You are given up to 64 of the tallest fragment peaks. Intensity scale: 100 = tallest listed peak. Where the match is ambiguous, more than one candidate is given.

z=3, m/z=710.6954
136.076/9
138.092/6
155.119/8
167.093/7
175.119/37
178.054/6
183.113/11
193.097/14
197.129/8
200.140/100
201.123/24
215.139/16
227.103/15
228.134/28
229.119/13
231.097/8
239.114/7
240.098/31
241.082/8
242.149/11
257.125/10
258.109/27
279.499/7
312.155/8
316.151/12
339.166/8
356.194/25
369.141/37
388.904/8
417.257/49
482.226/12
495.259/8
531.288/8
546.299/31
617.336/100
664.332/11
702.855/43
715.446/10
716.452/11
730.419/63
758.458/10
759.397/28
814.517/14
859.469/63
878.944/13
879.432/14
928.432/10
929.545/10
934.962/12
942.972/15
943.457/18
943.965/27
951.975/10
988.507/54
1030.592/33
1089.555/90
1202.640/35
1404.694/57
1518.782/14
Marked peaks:
175.119 → y1+
417.257 → y4+
546.299 → y5+
617.336 → y6+
730.419 → y7+
859.469 → y8+
988.507 → y9+
1089.555 → y10+
1202.640 → y11+
1404.694 → y13+
702.855 → y13++
759.397 → y14++
951.975 → y17++
228.134 → b2+
356.194 → b3+
928.432 → b8+
878.944 → y16-H2O++
879.432 → y16-NH3++
942.972 → y17-H2O++
943.457 → y17-NH3++
339.166 → b3-NH3+
200.140 → a2+
183.113 → internal IS-H2O
197.129 → internal LT-H2O
201.123 → internal IS
215.139 → internal LT
229.119 → internal DL
231.097 → internal TE
240.098 → internal QE-H2O
242.149 → internal LQ
257.125 → internal QQ
258.109 → internal QE
316.151 → internal ISD
943.965 → y17-NH3++ M+1
Suggested sequence: NLQQEISDLTEQ(+0.98)IAEGGKR (confidence 99%)
Molecular formula: C88H148N26O35
Mass error: +2.0 ppm
Intensity explained: 79%

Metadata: Sample organism: Mus musculus. Experimental condition: material: soleus muscle fiber sarcoplasm, laser-microdissected; extract: tryptic digest. The proteins were cleaved with trypsin. Instrument = Q Exactive.